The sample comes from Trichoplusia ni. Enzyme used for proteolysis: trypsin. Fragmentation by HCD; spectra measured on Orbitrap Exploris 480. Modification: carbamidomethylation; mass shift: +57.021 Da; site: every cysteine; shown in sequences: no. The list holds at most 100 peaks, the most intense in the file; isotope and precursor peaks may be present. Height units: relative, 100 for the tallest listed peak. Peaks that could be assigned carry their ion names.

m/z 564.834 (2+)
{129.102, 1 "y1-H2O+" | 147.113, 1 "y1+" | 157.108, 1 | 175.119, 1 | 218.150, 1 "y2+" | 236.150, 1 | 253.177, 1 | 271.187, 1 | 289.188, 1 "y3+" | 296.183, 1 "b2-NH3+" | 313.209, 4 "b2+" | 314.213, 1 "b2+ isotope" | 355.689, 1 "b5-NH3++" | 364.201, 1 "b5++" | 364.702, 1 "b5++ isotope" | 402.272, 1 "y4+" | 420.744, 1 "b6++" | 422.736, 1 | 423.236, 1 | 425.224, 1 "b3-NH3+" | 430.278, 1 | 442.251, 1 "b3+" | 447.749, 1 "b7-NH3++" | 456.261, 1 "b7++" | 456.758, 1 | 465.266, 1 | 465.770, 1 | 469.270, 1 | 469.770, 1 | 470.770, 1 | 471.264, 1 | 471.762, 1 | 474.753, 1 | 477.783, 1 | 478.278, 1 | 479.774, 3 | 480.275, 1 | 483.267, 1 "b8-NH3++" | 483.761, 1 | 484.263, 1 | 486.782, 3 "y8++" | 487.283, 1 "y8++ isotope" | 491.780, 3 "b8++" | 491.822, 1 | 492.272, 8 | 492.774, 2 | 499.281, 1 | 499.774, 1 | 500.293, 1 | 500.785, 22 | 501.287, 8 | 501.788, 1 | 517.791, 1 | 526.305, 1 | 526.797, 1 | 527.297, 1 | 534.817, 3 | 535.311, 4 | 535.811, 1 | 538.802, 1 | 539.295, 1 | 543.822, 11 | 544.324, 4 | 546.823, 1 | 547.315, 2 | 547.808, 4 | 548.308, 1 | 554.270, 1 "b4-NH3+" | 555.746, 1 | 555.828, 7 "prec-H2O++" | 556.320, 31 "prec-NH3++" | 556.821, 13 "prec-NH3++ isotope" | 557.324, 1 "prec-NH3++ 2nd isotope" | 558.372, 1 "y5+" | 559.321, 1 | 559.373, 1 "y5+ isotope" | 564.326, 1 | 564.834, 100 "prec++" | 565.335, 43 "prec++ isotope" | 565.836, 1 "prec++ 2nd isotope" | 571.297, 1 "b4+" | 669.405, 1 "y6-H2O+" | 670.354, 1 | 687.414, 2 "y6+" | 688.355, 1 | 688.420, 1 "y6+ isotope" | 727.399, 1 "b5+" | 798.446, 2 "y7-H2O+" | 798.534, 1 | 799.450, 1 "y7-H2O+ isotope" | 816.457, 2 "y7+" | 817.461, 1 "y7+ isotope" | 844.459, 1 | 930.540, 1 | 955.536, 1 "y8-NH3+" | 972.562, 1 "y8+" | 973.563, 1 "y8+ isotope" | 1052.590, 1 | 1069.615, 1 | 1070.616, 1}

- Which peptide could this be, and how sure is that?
  RREERIAAK
Reliability: 99%

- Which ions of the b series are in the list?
  b2, b3, b4, b5, b6, b7 and b8.

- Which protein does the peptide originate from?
  Ribosomal protein L19 (LOC113496638, A0A7E5VTX2), residues 172 to 180.

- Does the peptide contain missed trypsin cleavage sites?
  The sequence shows 3: after R1, R2 and R5.